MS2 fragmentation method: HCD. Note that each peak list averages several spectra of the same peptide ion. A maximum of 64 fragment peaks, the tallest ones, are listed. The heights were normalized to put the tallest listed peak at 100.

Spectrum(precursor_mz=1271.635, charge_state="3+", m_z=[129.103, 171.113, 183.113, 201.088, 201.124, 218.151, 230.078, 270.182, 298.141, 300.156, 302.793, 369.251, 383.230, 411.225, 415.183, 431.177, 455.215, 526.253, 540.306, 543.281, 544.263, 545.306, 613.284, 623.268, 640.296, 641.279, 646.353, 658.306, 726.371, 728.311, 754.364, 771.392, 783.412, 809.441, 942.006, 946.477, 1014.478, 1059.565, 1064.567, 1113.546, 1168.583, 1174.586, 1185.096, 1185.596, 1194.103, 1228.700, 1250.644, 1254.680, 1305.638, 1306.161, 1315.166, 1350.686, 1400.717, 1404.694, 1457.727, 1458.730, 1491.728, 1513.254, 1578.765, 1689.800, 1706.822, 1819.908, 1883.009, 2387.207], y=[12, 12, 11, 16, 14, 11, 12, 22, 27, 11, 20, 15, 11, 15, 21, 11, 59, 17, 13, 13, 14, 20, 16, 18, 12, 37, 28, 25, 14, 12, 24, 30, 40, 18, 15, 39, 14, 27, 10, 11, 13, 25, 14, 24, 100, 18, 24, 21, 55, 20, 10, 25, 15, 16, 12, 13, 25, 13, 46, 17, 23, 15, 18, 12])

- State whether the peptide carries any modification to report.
  No modification to report.

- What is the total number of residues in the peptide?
  Residues: 34.

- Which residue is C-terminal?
  Lysine, symbol K.

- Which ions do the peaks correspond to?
  218.151 [y2+] | 545.306 [y5+] | 646.353 [y6+] | 783.412 [y7+] | 946.477 [y8+] | 1059.565 [y9+] | 1174.586 [y10+] | 1305.638 [y11+] | 1404.694 [y12+] | 1491.728 [y13+] | 1578.765 [y14+] | 1706.822 [y15+] | 1819.908 [y16+] | 2387.207 [y21+] | 1194.103 [y21++] | 1250.644 [y22++] | 1315.166 [y23++] | 1350.686 [y24++] | 1457.727 [y26++] | 544.263 [b5+] | 658.306 [b6+] | 771.392 [b7+] | 1014.478 [b9+] | 1113.546 [b10+] | 129.103 [y1-H2O+] | 1689.800 [y15-NH3+] | 1185.096 [y21-H2O++] | 1185.596 [y21-NH3++] | 1306.161 [y23-H2O++] | 1513.254 [y27-NH3++] | 298.141 [b3-H2O+] | 411.225 [b4-H2O+] | 526.253 [b5-H2O+] | 640.296 [b6-H2O+] | 641.279 [b6-NH3+] | 754.364 [b7-NH3+] | 201.124 [a2+] | 171.113 [internal-VA] | 201.088 [internal-AE] | 230.078 [internal-DN] | 300.156 [internal-VAE] | 415.183 [internal-DVAE] | 431.177 [internal-DSLD] | 455.215 [internal-PLED]

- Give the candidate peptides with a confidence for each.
  LDSLDNLQDVAEIPLEDLLQSSVMDIYHTAQQAK [very high, 99%]

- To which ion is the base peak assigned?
  m/z 1194.103 represents y21++, namely the last 21 residues (PLEDLLQSSVMDIYHTAQQAK), charge 2+.

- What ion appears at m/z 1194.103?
  The signal at m/z 1194.103 is annotated y21++: the last 21 residues (PLEDLLQSSVMDIYHTAQQAK), charge 2+.

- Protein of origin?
  Sensor protein QseC (qseC, P40719), residues 299 to 332.

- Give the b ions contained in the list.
  b5, b6, b7, b9 and b10.